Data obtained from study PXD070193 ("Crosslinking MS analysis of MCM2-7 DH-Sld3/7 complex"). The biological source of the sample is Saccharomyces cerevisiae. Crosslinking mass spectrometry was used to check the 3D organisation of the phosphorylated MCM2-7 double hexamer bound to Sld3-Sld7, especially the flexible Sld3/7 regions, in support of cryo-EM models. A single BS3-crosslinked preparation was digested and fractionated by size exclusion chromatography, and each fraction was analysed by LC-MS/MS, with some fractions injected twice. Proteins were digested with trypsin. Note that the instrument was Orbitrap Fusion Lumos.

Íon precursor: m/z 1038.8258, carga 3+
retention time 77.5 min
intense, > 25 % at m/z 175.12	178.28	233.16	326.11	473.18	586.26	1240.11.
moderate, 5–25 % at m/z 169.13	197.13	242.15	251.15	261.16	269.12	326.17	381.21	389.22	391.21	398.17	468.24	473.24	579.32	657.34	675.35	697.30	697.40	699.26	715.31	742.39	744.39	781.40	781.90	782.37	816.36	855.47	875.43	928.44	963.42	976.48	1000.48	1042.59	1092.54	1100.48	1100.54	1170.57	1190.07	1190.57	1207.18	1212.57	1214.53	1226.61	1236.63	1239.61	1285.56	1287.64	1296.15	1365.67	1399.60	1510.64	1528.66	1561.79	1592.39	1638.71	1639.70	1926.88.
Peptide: FLQGTQADDLVSAIQQNANHFTELFC[Trioxidation]R - 0.90
Modified residues: trioxidation on C26; Chemical formula: C134H204N38O46S; Error: +1.4 ppm; Explained intensity: 51%; Backbone bonds with an ion: 15 of 26; Protein match: DNA replication licensing factor MCM7 (MCM7, P38132); Observed mass: 3113.456 Da
Peak annotations:
- 326.11: y2
- 175.12: y1
- 473.18: y3
- 586.26: y4
- 233.16: a2
- 697.30: y5-H2O
- 261.16: b2
- 816.36: y6
- 389.22: b3
- 242.15: int. LQ
- 1926.88: y16
- 715.31: y5
- 1399.60: y11
- 1639.70: y13-NH3 13C
- 963.42: y7
- 675.35: b6
- 1510.64: y12-NH3
- 1100.48: y8
- 657.34: b6-H2O
- 1170.57: b11-H2O
- 1214.53: y9
- 1285.56: y10
- 1638.71: y13-NH3